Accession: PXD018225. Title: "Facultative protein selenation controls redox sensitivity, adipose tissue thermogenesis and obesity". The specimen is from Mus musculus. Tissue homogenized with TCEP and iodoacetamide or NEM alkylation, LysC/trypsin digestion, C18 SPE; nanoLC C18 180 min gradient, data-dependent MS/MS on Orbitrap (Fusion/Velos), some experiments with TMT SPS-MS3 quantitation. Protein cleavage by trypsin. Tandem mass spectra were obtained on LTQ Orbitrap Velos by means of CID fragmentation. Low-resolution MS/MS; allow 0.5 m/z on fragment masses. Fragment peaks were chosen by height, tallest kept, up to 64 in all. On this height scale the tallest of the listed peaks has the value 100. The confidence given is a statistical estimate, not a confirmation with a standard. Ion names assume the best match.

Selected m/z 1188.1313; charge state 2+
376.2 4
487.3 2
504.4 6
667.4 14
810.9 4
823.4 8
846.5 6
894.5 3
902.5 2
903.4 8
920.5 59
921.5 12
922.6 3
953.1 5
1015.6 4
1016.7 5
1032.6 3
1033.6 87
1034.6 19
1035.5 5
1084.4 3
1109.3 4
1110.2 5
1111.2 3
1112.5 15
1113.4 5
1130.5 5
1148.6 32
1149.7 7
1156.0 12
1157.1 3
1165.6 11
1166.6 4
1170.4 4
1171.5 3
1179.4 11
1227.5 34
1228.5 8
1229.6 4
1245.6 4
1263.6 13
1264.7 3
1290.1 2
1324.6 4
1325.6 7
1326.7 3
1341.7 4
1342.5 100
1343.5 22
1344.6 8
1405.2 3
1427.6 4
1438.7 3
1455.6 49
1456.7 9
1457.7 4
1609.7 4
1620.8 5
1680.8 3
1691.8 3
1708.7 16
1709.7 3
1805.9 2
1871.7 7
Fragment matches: 1342.5 (b9), 1033.6 (y7), 920.5 (y6), 1455.6 (b10), 1227.5 (b8), 1148.6 (y8), 1343.5 (b9 iso1), 1034.6 (y7 iso1), 1708.7 (b13), 1112.5 (b7), 667.4 (y3), 1263.6 (y9), 921.5 (y6 iso1), 1179.4 (precursor-H2O++), 1456.7 (b10 iso1), 1228.5 (b8 iso1), 903.4 (y6-NH3 or y12++), 823.4 (y5), 1149.7 (y8 iso1), 1325.6 (b9-NH3), 1871.7 (b14), 504.4 (y2), 1113.4 (b7 iso1), 1620.8 (y10), 1130.5 (y8-H2O), 953.1 (y13++), 1427.6 (a10), 376.2 (y1), 1609.7 (b12), 1015.6 (y7-H2O), 1245.6 (y9-H2O), 810.9 (y10++), 1324.6 (b9-H2O), 1264.7 (y9 iso1), 1691.8 (b13-NH3), 1084.4 (a7), 1709.7 (b13 iso1), 1680.8 (a13), 1326.7 (b9-NH3 iso1), 1438.7 (b10-NH3), 894.5 (y12-H2O++), 487.3 (y2-NH3), 902.5 (y6-H2O), 1805.9 (y12)
Peptide: C(nem)NQVNAK(tmt)DDLPGVYQK(tmt)
How sure: high, 99%
Other contenders: nothing close
PTMs: N-ethylmaleimide on C1, a TMT 6/10/11-plex tag on K7 and a TMT 6/10/11-plex tag on K16 | Elemental formula: C98[13C]8H169N25[15N]2O32S | Mass error: +5.2 ppm | Explained intensity: 87% | Backbone bonds with an ion: 12 of 15 | Source protein: Superkiller complex protein 3 (Skic3, F8VPK0) | Location: 87-102 | Taxon: Mus musculus | Residues whose order the peaks leave open: C1-Q3, N5-A6